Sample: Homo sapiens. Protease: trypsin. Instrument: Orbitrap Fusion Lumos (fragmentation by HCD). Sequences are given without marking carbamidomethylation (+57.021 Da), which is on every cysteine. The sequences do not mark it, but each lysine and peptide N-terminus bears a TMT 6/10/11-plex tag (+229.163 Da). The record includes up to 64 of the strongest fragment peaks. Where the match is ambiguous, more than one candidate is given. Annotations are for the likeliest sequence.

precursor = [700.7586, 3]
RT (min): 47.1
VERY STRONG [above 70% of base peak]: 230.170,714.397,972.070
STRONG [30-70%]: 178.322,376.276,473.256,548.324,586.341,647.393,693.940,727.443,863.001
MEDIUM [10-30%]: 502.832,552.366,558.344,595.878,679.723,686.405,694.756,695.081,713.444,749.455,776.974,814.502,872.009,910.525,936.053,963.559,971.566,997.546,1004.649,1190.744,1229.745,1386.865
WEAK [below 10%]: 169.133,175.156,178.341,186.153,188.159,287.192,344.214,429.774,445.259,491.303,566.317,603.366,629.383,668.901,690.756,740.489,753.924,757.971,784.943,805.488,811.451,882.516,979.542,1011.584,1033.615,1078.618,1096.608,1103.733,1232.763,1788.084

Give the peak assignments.
230.170 cleaved tag
287.192 b1+
344.214 b2+
376.276 y1+
445.259 a3+
473.256 b3+
491.303 y2+
502.832 y5++
548.324 y3+
552.366 y6++
558.344 a4+
586.341 b4+
595.878 y7++
629.383 y4-H2O+
647.393 y4+
686.405 a5+
693.940 y9++
694.756 parent-H2O+++
695.081 parent-NH3+++
714.397 b5+
727.443 b10++
740.489 internal PVSVK
749.455 y10-NH3++
757.971 y10++
776.974 b11++
805.488 b12++
811.451 b6+
814.502 y11++
863.001 b13++
910.525 b7+
979.542 b8-H2O+
997.546 b8+
1004.649 y5+
1078.618 b9-H2O+
1096.608 b9+
1103.733 y6+
1190.744 y7+
1386.865 y9+

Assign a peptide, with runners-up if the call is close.
GGEIQPVSVKVGDK
How sure: 99%
Runners-up: none in contention

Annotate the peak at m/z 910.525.
m/z 910.525 represents b7+, namely the first 7 residues (GGEIQPV), charge 1+.

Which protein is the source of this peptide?
10 kDa heat shock protein, mitochondrial (HSPE1, P61604), residues 57 to 70.

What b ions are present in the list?
b1, b2, b3, b4, b5, b6, b7, b8, b9, b10, b11, b12 and b13.

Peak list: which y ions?
y1, y2, y3, y4, y5, y6, y7, y9, y10 and y11.